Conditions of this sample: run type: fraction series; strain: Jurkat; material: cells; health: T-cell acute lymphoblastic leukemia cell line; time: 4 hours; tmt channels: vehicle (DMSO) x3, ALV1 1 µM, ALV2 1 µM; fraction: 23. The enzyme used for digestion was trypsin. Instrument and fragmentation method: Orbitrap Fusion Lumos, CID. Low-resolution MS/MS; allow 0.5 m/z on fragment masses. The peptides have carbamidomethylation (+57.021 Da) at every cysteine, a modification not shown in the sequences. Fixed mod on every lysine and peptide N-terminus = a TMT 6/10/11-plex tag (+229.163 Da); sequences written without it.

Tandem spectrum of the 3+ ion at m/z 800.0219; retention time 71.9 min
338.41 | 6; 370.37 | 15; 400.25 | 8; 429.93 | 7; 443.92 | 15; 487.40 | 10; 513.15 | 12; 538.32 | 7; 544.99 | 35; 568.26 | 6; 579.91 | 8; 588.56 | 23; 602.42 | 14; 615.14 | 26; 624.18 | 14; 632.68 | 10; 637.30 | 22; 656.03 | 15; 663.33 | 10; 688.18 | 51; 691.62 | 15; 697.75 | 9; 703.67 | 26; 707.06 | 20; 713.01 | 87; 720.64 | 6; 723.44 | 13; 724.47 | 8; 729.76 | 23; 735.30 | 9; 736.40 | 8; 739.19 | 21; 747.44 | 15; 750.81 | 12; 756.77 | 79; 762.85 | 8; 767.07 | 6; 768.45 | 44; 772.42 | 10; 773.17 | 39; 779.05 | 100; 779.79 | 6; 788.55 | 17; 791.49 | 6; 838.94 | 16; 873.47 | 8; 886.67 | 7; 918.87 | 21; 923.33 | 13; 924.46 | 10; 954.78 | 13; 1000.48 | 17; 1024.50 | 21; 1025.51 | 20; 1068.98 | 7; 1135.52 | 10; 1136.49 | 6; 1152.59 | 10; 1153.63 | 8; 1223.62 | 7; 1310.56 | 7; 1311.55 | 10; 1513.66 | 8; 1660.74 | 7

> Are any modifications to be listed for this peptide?
Yes, the following: oxidation on M2.

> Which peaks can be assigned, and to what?
400.25 y3 +HML, 723.44 y5 +CY, 923.33 y7 +EA, 1024.50 y8 +T, 1152.59 y9 +Q, 1223.62 y10 +A, 1310.56 y11 +S, 656.03 y11^2+, 756.77 y13^2+ +SD, 602.42 b4, 739.19 b5 +H, 370.37 b5^2+, 886.67 b6 +F, 443.92 b6^2+, 487.40 b7^2+ +S, 544.99 b8^2+ +D, 588.56 b9^2+ +S, 624.18 b10^2+ +A, 688.18 b11^2+ +Q, 918.87 b15^2+, 513.15 b3-H2O or y8^2+, 713.01 b17^3+ or y12^2+, 924.46 y7 isotope, 1153.63 y9 isotope

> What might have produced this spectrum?
  GM[Oxidation]PAHFSDSAQTEACYHML	98%